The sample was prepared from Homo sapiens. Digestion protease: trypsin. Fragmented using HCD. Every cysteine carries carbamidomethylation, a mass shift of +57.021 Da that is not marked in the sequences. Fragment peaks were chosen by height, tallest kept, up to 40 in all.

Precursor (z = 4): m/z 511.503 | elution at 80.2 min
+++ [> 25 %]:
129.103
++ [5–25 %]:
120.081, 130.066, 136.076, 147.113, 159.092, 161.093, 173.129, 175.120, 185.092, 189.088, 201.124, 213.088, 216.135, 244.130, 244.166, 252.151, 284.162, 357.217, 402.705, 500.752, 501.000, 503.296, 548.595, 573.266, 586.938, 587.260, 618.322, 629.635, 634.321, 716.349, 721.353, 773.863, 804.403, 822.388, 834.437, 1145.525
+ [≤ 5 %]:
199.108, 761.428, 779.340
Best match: (+43.01)-IKDPDASKPEDWDERAK (99%)
Modifications: carbamylation on the N-terminus
Elemental formula: C87H135N25O32
Theoretical neutral mass: 2041.9705 Da
Protein's organism: Homo sapiens
Order not fixed by the main ion series: A6-K8, P9-D11, E14-A16
Fragment ions:
a1: 129.10
y1: 147.11
imm. W: 159.09
int(DP-CO): 185.09
y2-NH3: 201.12
int(DP): 213.09
int(SK): 216.14
int(KD): 244.13
y4++: 252.15
y6++: 402.71
y4: 503.30
y14+++: 548.60
y9++: 573.27
y15+++: 586.94
int(WDER): 587.26
y5: 618.32
y16+++: 629.64
y12++: 716.35
y13++: 773.86
y6: 804.40
y14++: 822.39
y9: 1145.53